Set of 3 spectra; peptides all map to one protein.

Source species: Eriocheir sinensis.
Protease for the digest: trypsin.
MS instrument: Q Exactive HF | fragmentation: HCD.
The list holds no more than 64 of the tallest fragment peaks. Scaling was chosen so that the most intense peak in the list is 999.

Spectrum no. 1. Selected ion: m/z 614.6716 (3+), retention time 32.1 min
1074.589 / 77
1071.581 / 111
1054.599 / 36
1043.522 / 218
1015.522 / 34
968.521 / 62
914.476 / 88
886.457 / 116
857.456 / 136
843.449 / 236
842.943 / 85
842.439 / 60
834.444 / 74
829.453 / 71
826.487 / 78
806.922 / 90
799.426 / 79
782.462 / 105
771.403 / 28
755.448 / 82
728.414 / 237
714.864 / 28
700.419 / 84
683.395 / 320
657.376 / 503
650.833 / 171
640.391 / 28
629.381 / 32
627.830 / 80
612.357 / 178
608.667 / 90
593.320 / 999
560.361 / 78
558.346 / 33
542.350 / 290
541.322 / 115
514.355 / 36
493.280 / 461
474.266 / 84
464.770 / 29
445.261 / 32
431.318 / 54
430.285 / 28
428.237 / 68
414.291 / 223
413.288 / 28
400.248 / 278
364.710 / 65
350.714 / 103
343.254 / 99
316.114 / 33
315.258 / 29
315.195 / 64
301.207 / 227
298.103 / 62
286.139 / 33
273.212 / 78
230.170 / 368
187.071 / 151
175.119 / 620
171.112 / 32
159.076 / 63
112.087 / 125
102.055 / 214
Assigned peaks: 175.119 y1, 445.261 y3, 558.346 y4, 629.381 y5, 315.195 y5^2, 700.419 y6, 350.714 y6^2, 400.248 y7^2, 464.770 y8^2, 493.280 y9^2, 593.320 y11^2, 650.833 y12^2, 714.864 y13^2, 771.403 y14^2, 301.207 b1, 414.291 b2, 542.350 b3, 657.376 b4, 728.414 b5, 857.456 b6, 914.476 b7, 1043.522 b8, 834.444 b14^2, 428.237 y3-NH3, 541.322 y4-NH3, 612.357 y5-NH3, 683.395 y6-NH3, 782.462 y7-NH3, 968.521 y9-NH3, 273.212 a1, 514.355 a3, 1015.522 a8, 608.667 precursor-H2O^3, 159.076 int(N[Deamidated]A-CO), 171.112 int(VA), 187.071 int(N[Deamidated]A), 286.139 int(GEV), 298.103 int(N[Deamidated]AE-H2O), 316.114 int(N[Deamidated]AE), 102.055 immonium E, 112.087 immonium R-NH3, 230.170 cleaved tag
Likeliest peptide: [TMT6plex]-ALQN[Deamidated]AEGEVAALNRR
P(correct): 0.99

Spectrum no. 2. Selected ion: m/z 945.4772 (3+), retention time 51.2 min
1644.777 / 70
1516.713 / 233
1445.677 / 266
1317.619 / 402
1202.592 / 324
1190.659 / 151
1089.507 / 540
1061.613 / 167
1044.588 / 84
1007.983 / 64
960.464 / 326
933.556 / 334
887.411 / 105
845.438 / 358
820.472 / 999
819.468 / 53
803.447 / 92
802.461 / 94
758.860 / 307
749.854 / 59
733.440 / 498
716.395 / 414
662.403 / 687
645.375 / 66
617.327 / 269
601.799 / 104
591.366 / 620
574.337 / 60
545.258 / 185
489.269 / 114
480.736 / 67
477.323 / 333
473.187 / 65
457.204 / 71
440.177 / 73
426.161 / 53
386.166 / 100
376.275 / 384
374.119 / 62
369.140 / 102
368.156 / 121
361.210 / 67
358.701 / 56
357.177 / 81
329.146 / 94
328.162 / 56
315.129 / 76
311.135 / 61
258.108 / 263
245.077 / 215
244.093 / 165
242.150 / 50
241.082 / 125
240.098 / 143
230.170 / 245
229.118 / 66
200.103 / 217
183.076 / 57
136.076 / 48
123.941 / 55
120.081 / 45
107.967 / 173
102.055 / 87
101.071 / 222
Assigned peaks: 376.275 y1, 477.323 y2, 591.366 y3, 662.403 y4, 733.440 y5, 820.472 y6, 933.556 y7, 1061.613 y8, 1190.659 y9, 361.210 b1, 489.269 b2, 617.327 b3, 716.395 b4, 845.438 b5, 960.464 b6, 1089.507 b7, 1202.592 b8, 1317.619 b9, 1445.677 b10, 1516.713 b11, 1644.777 b12, 574.337 y3-NH3, 645.375 y4-NH3, 802.461 y6-H2O, 803.447 y6-NH3, 1044.588 y8-NH3, 200.103 int(QA), 229.118 int(VE), 240.098 int(QE-H2O), 242.150 int(QL), 244.093 int(DQ), 245.077 int(EN[Deamidated]), 258.108 int(QE), 311.135 int(AQE-H2O), 315.129 int(DQA), 328.162 int(QAQ), 329.146 int(AQE), 357.177 int(QVE), 368.156 int(QEQ-H2O), 374.119 int(EN[Deamidated]E), 386.166 int(QEQ), 457.204 int(QAQE), 473.187 int(VEN[Deamidated]E), 101.071 immonium Q, 102.055 immonium E, 230.170 cleaved tag
Likeliest peptide: [TMT6plex]-MQQVEN[Deamidated]ELDQAQEQLSAANTK[TMT6plex]
P(correct): 0.99

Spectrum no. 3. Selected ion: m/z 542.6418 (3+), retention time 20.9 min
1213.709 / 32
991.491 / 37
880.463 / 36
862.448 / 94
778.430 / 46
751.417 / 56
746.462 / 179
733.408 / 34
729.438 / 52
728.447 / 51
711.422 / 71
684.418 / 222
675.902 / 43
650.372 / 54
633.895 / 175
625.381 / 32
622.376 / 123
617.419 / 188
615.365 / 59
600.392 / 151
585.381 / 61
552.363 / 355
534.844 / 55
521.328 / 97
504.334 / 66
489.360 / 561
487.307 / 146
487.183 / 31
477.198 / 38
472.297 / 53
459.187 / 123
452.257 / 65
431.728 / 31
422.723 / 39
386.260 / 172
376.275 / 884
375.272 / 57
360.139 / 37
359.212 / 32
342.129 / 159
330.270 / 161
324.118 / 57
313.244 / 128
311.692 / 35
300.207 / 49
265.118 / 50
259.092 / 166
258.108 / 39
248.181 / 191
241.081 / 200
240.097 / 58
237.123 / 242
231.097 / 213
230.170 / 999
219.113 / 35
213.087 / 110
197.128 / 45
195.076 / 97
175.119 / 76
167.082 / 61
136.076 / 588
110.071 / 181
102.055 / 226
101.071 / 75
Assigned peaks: 376.275 y1, 489.360 y2, 617.419 y3, 746.462 y4, 552.363 y5^2, 633.895 y6^2, 684.418 y7^2, 259.092 b2, 360.139 b3, 880.463 b5, 600.392 y3-NH3, 728.447 y4-H2O, 729.438 y4-NH3, 625.381 y6-NH3^2, 675.902 y7-NH3^2, 241.081 b2-H2O, 342.129 b3-H2O, 862.448 b5-H2O, 431.728 b5-H2O^2, 991.491 b6-H2O, 102.055 a1, 231.097 a2, 237.123 int(TY-CO), 240.097 int(EQ-H2O), 258.108 int(EQ), 265.118 int(TY), 487.307 int(K[TMT6plex]E), 521.328 int(YK[TMT6plex]), 615.365 int(K[TMT6plex]EQ), 622.376 int(TYK[TMT6plex]), 650.372 int(YK[TMT6plex]E), 751.417 int(ETYK[TMT6plex]), 778.430 int(YK[TMT6plex]EQ), 101.071 immonium Q, 136.076 immonium Y, 230.170 cleaved tag
Likeliest peptide: EETYK[TMT6plex]EQIK[TMT6plex]
P(correct): 0.99

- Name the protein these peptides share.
  Tropomyosin (A4URH3).

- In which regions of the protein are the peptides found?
  MQQVENELDQAQEQLSAANTK (50-70), ALQNAEGEVAALNRR (77-91), EETYKEQIK (218-226).

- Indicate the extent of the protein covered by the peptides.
  Of the 284 residues in the protein, the peptides cover 45, or 16%.